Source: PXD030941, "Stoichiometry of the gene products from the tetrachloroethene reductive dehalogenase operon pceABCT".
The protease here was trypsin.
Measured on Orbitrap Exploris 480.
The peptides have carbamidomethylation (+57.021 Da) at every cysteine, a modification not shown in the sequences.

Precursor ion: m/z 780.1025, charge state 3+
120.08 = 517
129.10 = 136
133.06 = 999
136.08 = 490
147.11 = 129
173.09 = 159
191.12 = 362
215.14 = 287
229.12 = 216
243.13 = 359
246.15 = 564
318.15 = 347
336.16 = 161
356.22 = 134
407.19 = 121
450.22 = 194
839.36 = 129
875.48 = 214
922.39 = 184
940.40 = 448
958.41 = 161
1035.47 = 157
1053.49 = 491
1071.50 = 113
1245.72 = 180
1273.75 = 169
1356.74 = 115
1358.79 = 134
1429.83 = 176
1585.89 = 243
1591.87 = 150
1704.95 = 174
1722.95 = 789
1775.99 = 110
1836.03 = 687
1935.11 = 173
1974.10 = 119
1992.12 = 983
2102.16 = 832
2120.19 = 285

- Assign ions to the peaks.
  120.08 [Imm-F]; 129.10 [y1-H2O]; 147.11 [y1]; 173.09 [y3-H2O++]; 191.12 [a2]; 229.12 [internal DL]; 450.22 [y4]; 875.48 [y9]; 1585.89 [y15]; 1591.87 [b15]; 1704.95 [b16]; 1722.95 [y16]; 1775.99 [b17]; 1836.03 [y17]; 1935.11 [y18]; 1974.10 [y19-H2O]; 1992.12 [y19]; 2102.16 [y20-H2O]; 2120.19 [y20]

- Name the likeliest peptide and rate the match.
  AFQGVIHNIRDLVAGLALSSEK
Confidence: 0.99
Also possible: none

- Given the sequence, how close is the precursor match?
  By calculation the m/z is 780.1008, which means an error of +2.2 ppm.

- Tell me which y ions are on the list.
  y1, y4, y9, y15, y16, y17, y18, y19 and y20.